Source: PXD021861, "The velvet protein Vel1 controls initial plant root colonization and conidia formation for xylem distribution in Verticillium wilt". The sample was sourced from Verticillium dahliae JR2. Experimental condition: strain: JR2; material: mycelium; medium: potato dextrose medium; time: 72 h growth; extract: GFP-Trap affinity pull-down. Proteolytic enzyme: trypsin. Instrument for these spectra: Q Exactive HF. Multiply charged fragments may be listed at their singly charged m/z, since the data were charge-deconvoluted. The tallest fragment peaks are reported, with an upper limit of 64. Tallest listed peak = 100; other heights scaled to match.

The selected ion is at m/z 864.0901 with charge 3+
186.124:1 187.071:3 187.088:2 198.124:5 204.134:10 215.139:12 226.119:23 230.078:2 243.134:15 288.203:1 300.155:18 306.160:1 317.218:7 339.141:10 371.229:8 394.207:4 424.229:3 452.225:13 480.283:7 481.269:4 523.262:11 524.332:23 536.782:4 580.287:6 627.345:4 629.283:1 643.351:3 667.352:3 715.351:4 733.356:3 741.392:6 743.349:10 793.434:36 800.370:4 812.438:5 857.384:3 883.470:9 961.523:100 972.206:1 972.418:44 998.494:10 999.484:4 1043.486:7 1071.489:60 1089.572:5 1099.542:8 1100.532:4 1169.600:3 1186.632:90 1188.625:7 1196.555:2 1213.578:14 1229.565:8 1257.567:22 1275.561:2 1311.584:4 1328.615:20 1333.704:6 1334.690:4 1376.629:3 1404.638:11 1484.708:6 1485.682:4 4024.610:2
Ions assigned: 288.20 is y2 +LR, 524.33 is y4 +HV, 793.43 is y7 +PGD, 961.52 is y9 +PA, 481.27 is y9^2, 1089.57 is y10 +Q, 1186.63 is y11 +P, 1333.70 is y12 +F, 667.35 is y12^2, 339.14 is b3 +SGH(cam), 452.23 is b4 +L, 523.26 is b5 +A, 580.29 is b6 +G, 743.35 is b7 +Y, 800.37 is b8 +G, 857.38 is b9 +G, 972.42 is b10 +D, 1071.49 is b11 +V, 1257.57 is b12 +W, 629.28 is b12^2, 1404.64 is b13 +F, 424.23 is y8-NH3^2, 536.78 is y10-NH3^2, 1169.60 is y11-NH3, 715.35 is a7, 1043.49 is a11, 1229.57 is a12, 198.12 is int PQ-CO, 226.12 is int PQ, 230.08 is int GGD, 394.21 is int PQPA
Rank 1: SGH(cam)LAGYGGDVWFPQPAPGDHVLR, 40%; alternatively (cam)-SGHLAGYGGDVWFPQPAPGDHVLR, 30%
Localization is not certain.